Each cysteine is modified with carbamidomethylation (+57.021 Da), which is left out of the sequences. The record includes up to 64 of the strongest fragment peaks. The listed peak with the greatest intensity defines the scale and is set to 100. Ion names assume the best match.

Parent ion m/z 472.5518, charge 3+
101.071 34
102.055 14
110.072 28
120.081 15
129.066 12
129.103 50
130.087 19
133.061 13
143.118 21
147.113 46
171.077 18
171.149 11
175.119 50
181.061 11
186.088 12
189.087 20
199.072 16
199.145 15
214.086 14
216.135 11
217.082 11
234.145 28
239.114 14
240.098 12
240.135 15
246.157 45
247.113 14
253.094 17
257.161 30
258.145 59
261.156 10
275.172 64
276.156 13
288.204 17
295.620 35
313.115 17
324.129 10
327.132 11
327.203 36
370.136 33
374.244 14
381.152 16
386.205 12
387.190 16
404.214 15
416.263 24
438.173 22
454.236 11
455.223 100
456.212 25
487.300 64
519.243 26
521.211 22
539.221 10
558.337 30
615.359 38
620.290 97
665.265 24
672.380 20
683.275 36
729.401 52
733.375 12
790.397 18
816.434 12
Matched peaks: y1 +K 147.11; y2 +E 276.16; y3 +Q 404.21; y4 +D 519.24; y5 +T 620.29; y6 +I 733.38; y7 +G 790.40; b2 +HD 253.09; b4 +GA 381.15; b5 +G 438.17; b6 +T 539.22; b8 +SG 683.28; y1-H2O 129.10; y1-NH3 130.09; y2-H2O 258.15; y3-H2O 386.21; y3-NH3 387.19; b6-H2O 521.21; b8-H2O 665.27; int(GAG) 186.09; imm. Q 101.07; imm. E 102.06; imm. H 110.07
Candidates, best first:
- HDGAGTSGITDQEK	high, 99%
PTMs: none
Calculated monoisotopic mass: 1414.6325 Da
Bond coverage: 11 of 13
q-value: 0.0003
Source protein: CCR4-NOT transcription complex subunit 10 (CNOT10, Q5ZIW2)
Protein's organism: Gallus gallus
Observed mass: 1414.634 Da

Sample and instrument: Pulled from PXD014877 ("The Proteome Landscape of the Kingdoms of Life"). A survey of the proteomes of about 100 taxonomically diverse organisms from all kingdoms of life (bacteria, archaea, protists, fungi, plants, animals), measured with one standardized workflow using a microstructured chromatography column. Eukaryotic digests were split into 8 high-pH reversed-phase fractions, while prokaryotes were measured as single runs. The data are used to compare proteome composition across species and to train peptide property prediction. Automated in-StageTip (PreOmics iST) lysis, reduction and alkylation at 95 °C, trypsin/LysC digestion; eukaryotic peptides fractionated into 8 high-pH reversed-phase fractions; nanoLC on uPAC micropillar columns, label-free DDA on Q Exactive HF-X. Experimental condition: organism: Gallus gallus; fraction: high-pH fraction 7. Proteins were subjected to digestion with trypsin. For these spectra the fragmentation method was HCD.